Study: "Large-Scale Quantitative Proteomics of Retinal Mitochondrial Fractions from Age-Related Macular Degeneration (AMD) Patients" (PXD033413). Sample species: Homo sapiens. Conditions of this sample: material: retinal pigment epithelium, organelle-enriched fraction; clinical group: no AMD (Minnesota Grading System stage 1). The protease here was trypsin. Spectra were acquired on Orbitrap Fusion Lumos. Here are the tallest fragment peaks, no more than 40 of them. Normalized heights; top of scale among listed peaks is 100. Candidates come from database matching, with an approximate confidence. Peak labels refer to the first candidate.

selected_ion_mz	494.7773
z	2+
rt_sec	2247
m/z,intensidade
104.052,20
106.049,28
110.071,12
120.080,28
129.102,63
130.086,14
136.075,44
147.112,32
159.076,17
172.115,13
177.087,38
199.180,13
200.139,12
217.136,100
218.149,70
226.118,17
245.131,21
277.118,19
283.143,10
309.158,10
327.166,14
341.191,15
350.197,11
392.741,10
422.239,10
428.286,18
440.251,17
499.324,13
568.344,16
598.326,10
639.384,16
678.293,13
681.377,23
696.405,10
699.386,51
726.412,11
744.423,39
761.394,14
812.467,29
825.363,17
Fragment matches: 106.049 [y1 +S], 177.087 [y2 +A], 744.423 [y7], 245.131 [b2 +MI], 699.386 [b6], 350.197 [b6(2+)], 812.467 [b7 +L], 159.076 [y2-H2O], 726.412 [y7-H2O], 681.377 [b6-H2O], 341.191 [b6-H2O(2+)], 217.136 [a2], 226.118 [int PQ], 309.158 [int PQT-H2O], 327.166 [int PQT], 440.251 [int PQTL], 104.052 [imm M]
Interpretation: MIKPQTLAS
ID confidence: 0.98
Modified residues: none | Formula: C43H77N11O13S | Precursor error: -2.3 ppm | Intensity explained: 49% | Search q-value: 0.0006 | Observed mass: 987.540 Da | Peptide ends: one end was not made by the enzyme